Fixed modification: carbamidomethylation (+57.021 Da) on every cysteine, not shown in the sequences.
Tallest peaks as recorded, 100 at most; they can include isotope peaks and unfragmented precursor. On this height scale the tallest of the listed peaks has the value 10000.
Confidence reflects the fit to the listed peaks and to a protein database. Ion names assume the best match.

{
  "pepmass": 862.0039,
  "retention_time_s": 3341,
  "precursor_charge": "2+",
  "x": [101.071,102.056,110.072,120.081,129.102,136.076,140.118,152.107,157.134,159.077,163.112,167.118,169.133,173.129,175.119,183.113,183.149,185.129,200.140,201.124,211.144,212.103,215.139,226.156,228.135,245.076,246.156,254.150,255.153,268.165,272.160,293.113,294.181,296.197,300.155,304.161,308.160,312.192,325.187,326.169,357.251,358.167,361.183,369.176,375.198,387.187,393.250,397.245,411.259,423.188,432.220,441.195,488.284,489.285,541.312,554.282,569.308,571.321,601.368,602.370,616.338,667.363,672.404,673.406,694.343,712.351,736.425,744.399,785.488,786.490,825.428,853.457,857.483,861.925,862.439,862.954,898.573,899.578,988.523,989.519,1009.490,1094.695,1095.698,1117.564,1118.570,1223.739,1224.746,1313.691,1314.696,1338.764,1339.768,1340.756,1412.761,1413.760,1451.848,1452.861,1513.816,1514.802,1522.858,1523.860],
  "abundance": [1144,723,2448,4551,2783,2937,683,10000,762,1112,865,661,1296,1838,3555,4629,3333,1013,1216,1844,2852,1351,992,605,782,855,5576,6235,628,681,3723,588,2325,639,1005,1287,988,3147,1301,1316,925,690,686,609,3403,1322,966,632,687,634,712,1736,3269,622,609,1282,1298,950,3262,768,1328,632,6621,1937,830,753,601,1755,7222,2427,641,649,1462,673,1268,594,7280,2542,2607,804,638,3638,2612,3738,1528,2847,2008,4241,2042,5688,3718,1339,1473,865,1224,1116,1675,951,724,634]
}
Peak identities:
175.12  y1 +R
304.16  y2 +E
375.20  y3 +A
488.28  y4 +L
601.37  y5 +L
672.40  y6 +A
785.49  y7 +L
393.25  y7^2
898.57  y8 +L
1094.70  y9 +K[+68.0262]
1223.74  y10 +E
1338.76  y11 +D
1451.85  y12 +L
201.12  b2 +IS
272.16  b3 +A
825.43  b7
183.11  b2-18
254.15  b3-18
173.13  a2
157.13  AL-28 internal
159.08  SA internal
185.13  AL internal
245.08  DE internal
300.16  ALD internal
308.16  EK[+68.0262]-18 internal
326.17  EK[+68.0262] internal
387.19  SALD internal
423.19  DEK[+68.0262]-18 internal
441.20  DEK[+68.0262] internal
554.28  LDEK[+68.0262] internal
102.06  Imm-E
255.15  b3-18 M+1
489.29  y4 M+1
602.37  y5 M+1
673.41  y6 M+1
786.49  y7 M+1
899.58  y8 M+1
1095.70  y9 M+1
1224.75  y10 M+1
1339.77  y11 M+1
1452.86  y12 M+1
Interpretation: ISALDEK[+68.0262]LLALLAER
Posterior probability: 99%
Elemental formula: C78H135N19O24
Monoisotopic mass: 1721.9927 Da
Precursor mass error: +0.3 ppm
Share of listed intensity explained: 52%
Bonds covered: 13 of 14
From protein: Bifunctional chorismate mutase/prephenate dehydratase (pheA, P0A9J9)
Position in protein: 14-28
Protein's organism: Escherichia coli
Neutral mass: 1721.993 Da
Order not shown by the fragments: I1-S2

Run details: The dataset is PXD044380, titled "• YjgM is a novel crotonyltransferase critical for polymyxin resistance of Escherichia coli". Source organism: Escherichia coli. Experimental condition: material: whole-cell protein; genotype: wild type; extract: crotonyl-lysine peptide enrichment. Proteins were proteolysed with trypsin. Recorded with HCD fragmentation (instrument: Q Exactive).